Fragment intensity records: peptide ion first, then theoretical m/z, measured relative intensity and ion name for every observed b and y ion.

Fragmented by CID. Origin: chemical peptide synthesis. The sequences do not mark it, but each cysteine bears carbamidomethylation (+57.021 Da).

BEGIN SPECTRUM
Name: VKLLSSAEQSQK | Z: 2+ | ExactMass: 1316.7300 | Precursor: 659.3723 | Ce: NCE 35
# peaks
228.171|17 "b2"
275.171|1 "y2"
341.255|17 "b3"
345.674|1 "y6^2"
350.224|1 "b7^2"
362.203|7 "y3"
389.190|1 "y7^2"
432.707|1 "y8^2"
454.339|21 "b4"
489.249|4 "y9^2"
490.262|13 "y4"
522.290|1 "b10^2"
541.371|9 "b5"
545.791|1 "y10^2"
586.320|2 "b11^2"
609.838|24 "y11^2"
619.305|14 "y5"
628.403|9 "b6"
690.342|16 "y6"
699.440|9 "b7"
777.374|38 "y7"
828.483|11 "b8"
864.406|100 "y8"
956.541|7 "b9"
977.490|67 "y9"
1043.573|4 "b10"
1090.574|96 "y10"
1171.632|11 "b11"
END SPECTRUM

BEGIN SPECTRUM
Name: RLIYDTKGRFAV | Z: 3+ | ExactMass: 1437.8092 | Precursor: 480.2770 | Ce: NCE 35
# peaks
135.600|1 "b2^2"
189.123|1 "y2"
270.192|1 "b2"
275.161|1 "y5^2"
331.187|4 "b5^2"
336.192|1 "y3"
339.208|6 "y6^2"
381.711|1 "b6^2"
383.277|4 "b3"
389.732|100 "y7^2"
447.246|9 "y8^2"
474.269|8 "b8^2"
492.293|1 "y4"
528.777|1 "y9^2"
546.340|2 "b4"
549.314|31 "y5"
552.320|1 "b9^2"
585.319|1 "y10^2"
625.854|1 "b10^2"
641.861|1 "y11^2"
661.367|75 "b5"
661.372|75 "b11^2"
677.409|2 "y6"
762.414|5 "b6"
778.457|1 "y7"
890.509|1 "b7"
893.484|1 "y8"
1056.547|1 "y9"
1169.631|1 "y10"
END SPECTRUM

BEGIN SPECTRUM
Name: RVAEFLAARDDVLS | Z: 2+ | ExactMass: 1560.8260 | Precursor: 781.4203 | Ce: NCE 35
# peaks
219.134|1 "y2"
256.177|1 "b2"
318.202|1 "y3"
327.214|1 "b3"
388.201|1 "y7^2"
394.227|1 "b7^2"
429.745|1 "b8^2"
433.229|1 "y4"
456.257|10 "b4"
480.261|1 "y9^2"
507.796|8 "b9^2"
548.256|1 "y5"
553.796|1 "y10^2"
565.309|43 "b10^2"
603.325|3 "b5"
618.317|1 "y11^2"
622.823|100 "b11^2"
653.836|1 "y12^2"
672.357|14 "b12^2"
703.370|1 "y13^2"
704.357|1 "y6"
716.409|8 "b6"
728.899|41 "b13^2"
775.394|1 "y7"
787.446|7 "b7"
846.432|3 "y8"
858.483|8 "b8"
959.516|3 "y9"
1014.584|1 "b9"
1106.584|13 "y10"
1129.611|1 "b10"
1235.627|1 "y11"
1244.638|1 "b11"
1306.664|4 "y12"
1343.707|1 "b12"
1405.732|4 "y13"
1456.791|1 "b13"
END SPECTRUM

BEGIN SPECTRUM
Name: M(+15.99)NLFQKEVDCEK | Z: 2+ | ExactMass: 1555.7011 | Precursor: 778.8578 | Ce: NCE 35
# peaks
262.086|12 "b2"
276.155|30 "y2"
375.170|24 "b3"
389.699|35 "b6^2"
390.166|14 "y6^2"
436.186|93 "y3"
454.213|5 "y7^2"
454.221|5 "b7^2"
503.755|43 "b8^2"
518.242|15 "y8^2"
522.238|19 "b4"
551.213|91 "y4"
561.268|21 "b9^2"
591.777|21 "y9^2"
641.284|11 "b10^2"
648.319|40 "y10^2"
650.281|100 "y5"
650.297|100 "b5"
705.340|54 "y11^2"
705.805|54 "b11^2"
907.419|44 "y7"
907.434|44 "b7"
1006.503|80 "b8"
1035.478|26 "y8"
1121.530|70 "b9"
1182.546|31 "y9"
1295.630|19 "y10"
1409.673|21 "y11"
1410.603|7 "b11"
END SPECTRUM

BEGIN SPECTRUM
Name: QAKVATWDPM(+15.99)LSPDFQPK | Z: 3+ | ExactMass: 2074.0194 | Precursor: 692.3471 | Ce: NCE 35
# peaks
200.103|1 "b2"
214.137|1 "b4^2"
244.166|2 "y2"
249.655|1 "b5^2"
260.150|1 "y4^2"
300.179|1 "b6^2"
328.198|1 "b3"
366.190|3 "y6^2"
372.224|1 "y3"
393.219|1 "b7^2"
409.706|1 "y7^2"
427.266|2 "b4"
450.732|1 "b8^2"
466.248|1 "y8^2"
498.303|2 "b5"
499.259|1 "b9^2"
519.293|2 "y4"
539.766|1 "y9^2"
572.776|8 "b10^2"
588.292|100 "y10^2"
599.351|1 "b6"
629.318|15 "b11^2"
634.320|2 "y5"
645.805|5 "y11^2"
672.834|15 "b12^2"
721.361|1 "b13^2"
731.372|26 "y6"
738.845|2 "y12^2"
778.874|1 "b14^2"
785.430|4 "b7"
789.369|3 "y13^2"
818.404|18 "y7"
824.887|3 "y14^2"
852.409|4 "b15^2"
874.422|2 "y15^2"
900.457|34 "b8"
931.488|9 "y8"
964.964|2 "b17^2"
973.988|3 "y17^2"
997.510|1 "b9"
1078.524|1 "y9"
1144.546|1 "b10"
1175.577|3 "y10"
1257.630|1 "b11"
1290.604|1 "y11"
1344.662|1 "b12"
END SPECTRUM

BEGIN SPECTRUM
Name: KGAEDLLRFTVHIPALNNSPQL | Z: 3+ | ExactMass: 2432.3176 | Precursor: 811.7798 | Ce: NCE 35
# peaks
251.119|1 "b5^2"
257.161|1 "b3"
260.160|1 "y2"
357.213|20 "y3"
364.203|1 "b7^2"
386.203|1 "b4"
442.253|1 "b8^2"
444.245|2 "y4"
501.230|3 "b5"
515.788|1 "b9^2"
558.288|1 "y5"
566.311|3 "b10^2"
602.328|2 "y11^2"
614.314|1 "b6"
615.846|4 "b11^2"
651.862|2 "y12^2"
672.331|5 "y6"
684.375|16 "b12^2"
702.386|4 "y13^2"
727.398|8 "b7"
740.917|94 "b13^2"
785.415|3 "y7"
789.444|6 "b14^2"
824.962|7 "b15^2"
856.452|1 "y8"
881.504|15 "b16^2"
883.500|1 "b8"
910.513|1 "y16^2"
938.526|11 "b17^2"
953.505|28 "y9"
967.055|7 "y17^2"
995.547|18 "b18^2"
1030.568|63 "b9"
1039.063|100 "b19^2"
1066.589|4 "y10"
1087.589|6 "b20^2"
1124.608|2 "y20^2"
1131.616|1 "b10"
1151.619|11 "b21^2"
1153.119|14 "y21^2"
1203.648|2 "y11"
1230.684|1 "b11"
1302.716|1 "y12"
1367.743|1 "b12"
1403.764|1 "y13"
1480.827|4 "b13"
1577.880|1 "b14"
END SPECTRUM

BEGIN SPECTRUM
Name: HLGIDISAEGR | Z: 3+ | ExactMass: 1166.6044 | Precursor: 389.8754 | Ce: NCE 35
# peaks
175.119|1 "y1"
211.132|1 "b4^2"
216.614|11 "y4^2"
232.140|21 "y2"
251.150|4 "b2"
260.130|83 "y5^2"
268.645|3 "b5^2"
308.172|3 "b3"
316.672|13 "y6^2"
325.187|35 "b6^2"
361.183|72 "y3"
368.703|100 "b7^2"
374.185|3 "y7^2"
404.222|14 "b8^2"
421.256|4 "b4"
432.220|91 "y4"
468.743|17 "b9^2"
497.254|1 "b10^2"
519.252|74 "y5"
536.283|66 "b5"
632.336|3 "y6"
649.367|57 "b6"
736.399|6 "b7"
END SPECTRUM

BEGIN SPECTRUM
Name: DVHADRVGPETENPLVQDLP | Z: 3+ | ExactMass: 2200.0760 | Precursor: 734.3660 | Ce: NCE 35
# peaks
212.103|1 "b4^2"
215.103|1 "b2"
229.155|1 "y2"
344.182|1 "y3"
352.162|1 "b3"
397.201|1 "b7^2"
423.199|1 "b4"
472.240|2 "y4"
474.238|1 "b9^2"
538.760|1 "b10^2"
571.309|1 "y5"
589.283|1 "b11^2"
653.805|5 "b12^2"
684.393|2 "y6"
694.327|2 "b6"
710.826|5 "b13^2"
759.353|1 "b14^2"
781.445|1 "y7"
793.395|1 "b7"
815.895|8 "b15^2"
832.436|1 "y15^2"
850.417|1 "b8"
865.429|33 "b16^2"
895.488|1 "y8"
925.468|1 "y17^2"
929.458|5 "b17^2"
947.469|1 "b9"
986.972|40 "b18^2"
993.998|1 "y18^2"
1024.531|1 "y9"
1043.514|100 "b19^2"
1043.532|100 "y19^2"
1076.512|1 "b10"
1125.579|1 "y10"
1177.560|1 "b11"
1254.621|1 "y11"
1306.602|1 "b12"
1351.674|1 "y12"
1408.695|1 "y13"
1420.645|1 "b13"
1517.698|1 "b14"
1630.782|1 "b15"
END SPECTRUM

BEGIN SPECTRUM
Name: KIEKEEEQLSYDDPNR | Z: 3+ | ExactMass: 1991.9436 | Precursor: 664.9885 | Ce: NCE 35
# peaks
242.186|2 "b2"
250.166|1 "b4^2"
251.124|1 "y4^2"
289.162|1 "y2"
314.687|1 "b5^2"
371.229|10 "b3"
379.208|1 "b6^2"
386.215|78 "y3"
390.170|2 "y6^2"
433.686|1 "y7^2"
443.729|3 "b7^2"
490.228|6 "y8^2"
499.324|11 "b4"
501.242|22 "y4"
507.759|7 "b8^2"
554.257|2 "y9^2"
564.301|17 "b9^2"
607.817|19 "b10^2"
616.269|39 "y5"
628.366|4 "b5"
683.299|1 "y11^2"
689.348|10 "b11^2"
746.862|24 "b12^2"
747.821|8 "y12^2"
757.409|9 "b6"
779.332|44 "y6"
804.375|100 "b13^2"
811.868|5 "y13^2"
866.364|75 "y7"
876.390|16 "y14^2"
886.452|9 "b7"
909.923|2 "b15^2"
932.932|38 "y15^2"
979.448|16 "y8"
1014.510|6 "b8"
1107.506|1 "y9"
1127.594|5 "b9"
1214.626|1 "b10"
1236.549|1 "y10"
1365.592|1 "y11"
1377.690|1 "b11"
1492.717|1 "b12"
1494.634|1 "y12"
1607.744|1 "b13"
END SPECTRUM

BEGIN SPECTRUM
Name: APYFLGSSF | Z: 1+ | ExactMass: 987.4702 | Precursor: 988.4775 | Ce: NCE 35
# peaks
332.160|6 "b3"
340.150|1 "y3"
397.172|3 "y4"
479.229|34 "b4"
510.256|27 "y5"
592.313|100 "b5"
649.334|67 "b6"
657.324|46 "y6"
736.366|34 "b7"
820.388|17 "y7"
823.398|44 "b8"
917.440|16 "y8"
END SPECTRUM

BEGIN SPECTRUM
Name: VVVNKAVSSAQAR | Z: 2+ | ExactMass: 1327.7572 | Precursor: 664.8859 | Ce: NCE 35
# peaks
199.144|2 "b2"
246.156|1 "y2"
298.213|3 "b3"
306.197|1 "b6^2"
310.162|1 "y6^2"
355.732|1 "b7^2"
374.215|2 "y3"
395.214|2 "y8^2"
399.248|1 "b8^2"
412.255|4 "b4"
442.764|1 "b9^2"
445.252|6 "y4"
478.282|1 "b10^2"
516.283|17 "y10^2"
532.284|13 "y5"
540.350|8 "b5"
542.311|1 "b11^2"
565.817|44 "y11^2"
577.830|1 "b12^2"
611.388|19 "b6"
615.352|7 "y12^2"
619.316|54 "y6"
710.456|16 "b7"
718.384|65 "y7"
789.421|100 "y8"
797.488|4 "b8"
884.520|2 "b9"
917.516|19 "y9"
955.557|1 "b10"
1031.559|16 "y10"
1083.616|1 "b11"
1130.628|8 "y11"
1154.653|1 "b12"
1229.696|1 "y12"
END SPECTRUM

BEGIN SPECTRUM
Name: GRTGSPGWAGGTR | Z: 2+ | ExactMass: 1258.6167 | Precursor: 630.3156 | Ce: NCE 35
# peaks
214.130|10 "b2"
276.167|3 "y2"
307.156|1 "b7^2"
315.178|4 "b3"
324.167|1 "y6^2"
333.188|3 "y3"
372.199|3 "b4"
390.210|15 "y4"
400.196|4 "b8^2"
401.204|13 "y8^2"
435.714|4 "b9^2"
459.231|20 "b5"
461.247|19 "y5"
464.225|3 "b10^2"
473.230|1 "y10^2"
492.736|1 "b11^2"
543.260|2 "b12^2"
556.284|5 "b6"
601.805|7 "y12^2"
613.305|34 "b7"
647.326|10 "y6"
704.347|12 "y7"
799.385|24 "b8"
801.400|100 "y8"
870.422|32 "b9"
888.432|14 "y9"
927.443|14 "b10"
945.454|31 "y10"
984.465|10 "b11"
1046.501|52 "y11"
1085.512|13 "b12"
END SPECTRUM

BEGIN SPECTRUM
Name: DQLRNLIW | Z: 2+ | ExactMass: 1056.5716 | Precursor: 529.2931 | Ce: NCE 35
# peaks
205.097|34 "y1"
244.093|2 "b2"
314.164|1 "b5^2"
318.181|11 "y2"
351.208|1 "y5^2"
357.177|2 "b3"
370.706|5 "b6^2"
407.750|1 "y6^2"
427.248|14 "b7^2"
431.265|1 "y3"
513.278|2 "b4"
545.308|1 "y4"
627.321|1 "b5"
701.409|3 "y5"
740.405|20 "b6"
814.493|4 "y6"
853.489|100 "b7"
END SPECTRUM

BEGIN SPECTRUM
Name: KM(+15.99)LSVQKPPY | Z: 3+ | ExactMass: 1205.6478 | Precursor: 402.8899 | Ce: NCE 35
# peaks
182.081|6 "y1"
195.114|1 "b3^2"
238.631|9 "b4^2"
252.644|1 "y4^2"
276.138|2 "b2"
279.134|36 "y2"
288.165|18 "b5^2"
316.674|69 "y5^2"
352.194|43 "b6^2"
366.208|14 "y6^2"
376.187|17 "y3"
389.222|17 "b3"
409.724|1 "y7^2"
416.241|3 "b7^2"
464.768|20 "b8^2"
466.266|6 "y8^2"
476.254|44 "b4"
504.282|67 "y4"
513.294|45 "b9^2"
575.322|50 "b5"
632.340|100 "y5"
703.381|3 "b6"
731.409|1 "y6"
831.476|1 "b7"
END SPECTRUM